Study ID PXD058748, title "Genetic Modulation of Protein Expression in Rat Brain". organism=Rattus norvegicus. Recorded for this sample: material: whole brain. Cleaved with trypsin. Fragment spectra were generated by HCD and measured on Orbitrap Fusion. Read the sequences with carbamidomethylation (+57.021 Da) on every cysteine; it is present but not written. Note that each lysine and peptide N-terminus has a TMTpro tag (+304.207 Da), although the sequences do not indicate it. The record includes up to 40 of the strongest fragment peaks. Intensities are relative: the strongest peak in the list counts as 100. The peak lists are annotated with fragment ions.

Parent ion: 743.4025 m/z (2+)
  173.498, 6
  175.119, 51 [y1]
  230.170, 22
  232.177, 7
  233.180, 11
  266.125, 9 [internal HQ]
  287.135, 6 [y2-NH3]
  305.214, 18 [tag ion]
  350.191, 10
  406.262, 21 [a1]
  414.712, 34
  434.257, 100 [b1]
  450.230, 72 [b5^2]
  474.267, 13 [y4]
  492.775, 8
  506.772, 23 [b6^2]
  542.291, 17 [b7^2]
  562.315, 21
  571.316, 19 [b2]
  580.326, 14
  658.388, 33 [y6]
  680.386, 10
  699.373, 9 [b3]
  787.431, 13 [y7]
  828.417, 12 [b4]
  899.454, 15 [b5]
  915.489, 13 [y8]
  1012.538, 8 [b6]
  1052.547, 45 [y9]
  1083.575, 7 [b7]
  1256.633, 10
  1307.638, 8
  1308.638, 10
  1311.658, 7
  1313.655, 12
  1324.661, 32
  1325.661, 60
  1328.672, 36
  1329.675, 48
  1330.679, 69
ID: EHQEALAVER [0.99]
Backbone bonds with an ion: 8 of 9
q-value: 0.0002
Precursor neutral mass: 1484.790 Da
Residues the ladder does not order: V8-E9